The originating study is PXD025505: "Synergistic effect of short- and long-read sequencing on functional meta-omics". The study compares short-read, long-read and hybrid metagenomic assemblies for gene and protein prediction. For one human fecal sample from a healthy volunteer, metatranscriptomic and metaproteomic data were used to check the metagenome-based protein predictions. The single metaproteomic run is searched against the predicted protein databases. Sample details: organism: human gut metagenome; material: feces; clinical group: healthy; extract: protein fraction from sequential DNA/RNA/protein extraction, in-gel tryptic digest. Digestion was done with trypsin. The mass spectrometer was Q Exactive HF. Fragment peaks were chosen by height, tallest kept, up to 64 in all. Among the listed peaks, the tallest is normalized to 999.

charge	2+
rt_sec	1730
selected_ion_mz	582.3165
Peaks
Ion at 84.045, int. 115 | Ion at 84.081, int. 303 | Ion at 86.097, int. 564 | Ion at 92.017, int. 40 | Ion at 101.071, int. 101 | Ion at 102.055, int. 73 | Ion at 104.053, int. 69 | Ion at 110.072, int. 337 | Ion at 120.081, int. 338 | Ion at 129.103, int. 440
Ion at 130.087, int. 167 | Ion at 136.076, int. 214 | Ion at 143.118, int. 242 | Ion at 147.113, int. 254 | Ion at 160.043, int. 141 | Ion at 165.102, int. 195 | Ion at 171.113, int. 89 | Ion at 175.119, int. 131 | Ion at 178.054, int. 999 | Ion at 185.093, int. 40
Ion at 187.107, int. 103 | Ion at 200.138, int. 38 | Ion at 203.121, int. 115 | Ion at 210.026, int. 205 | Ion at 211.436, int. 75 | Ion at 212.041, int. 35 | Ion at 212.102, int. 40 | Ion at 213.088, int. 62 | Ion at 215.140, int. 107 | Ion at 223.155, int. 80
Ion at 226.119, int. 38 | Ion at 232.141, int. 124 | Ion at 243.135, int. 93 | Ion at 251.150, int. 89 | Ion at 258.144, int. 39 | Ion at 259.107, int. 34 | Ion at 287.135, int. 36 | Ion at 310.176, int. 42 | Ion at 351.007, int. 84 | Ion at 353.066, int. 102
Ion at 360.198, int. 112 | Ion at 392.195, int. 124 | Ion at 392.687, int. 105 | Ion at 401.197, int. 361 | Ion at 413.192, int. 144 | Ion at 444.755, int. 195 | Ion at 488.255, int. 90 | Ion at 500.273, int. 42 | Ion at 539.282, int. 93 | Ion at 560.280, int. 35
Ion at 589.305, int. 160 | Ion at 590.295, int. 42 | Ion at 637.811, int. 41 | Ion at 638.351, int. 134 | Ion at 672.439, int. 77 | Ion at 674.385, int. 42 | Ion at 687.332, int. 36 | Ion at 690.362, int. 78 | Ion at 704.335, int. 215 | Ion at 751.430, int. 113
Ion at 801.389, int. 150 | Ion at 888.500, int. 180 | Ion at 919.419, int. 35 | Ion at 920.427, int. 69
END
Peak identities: {"84.045": "immonium Q-NH3", "84.081": "immonium K-NH3", "86.097": "immonium L/I", "101.071": "immonium Q", "110.072": "immonium H", "120.081": "immonium F", "129.103": "y1-H2O", "130.087": "y1-NH3", "136.076": "immonium Y", "147.113": "y1", "259.107": "b2-NH3", "310.176": "y2", "413.192": "b3", "444.755": "y8^2", "500.273": "y9-NH3^2", "539.282": "y5", "638.351": "y6", "751.430": "y7", "888.500": "y8"}
Peptide: FQHLVAGTYK
Match probability: 0.99
Other possibilities: none close
Modified residues: none
Chemical formula: C55H82N14O14
Theoretical neutral mass: 1162.6135 Da
Error: +4.3 ppm
Matched intensity: 42%
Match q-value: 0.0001
Order taken from the database: F1-Q2, A6-T8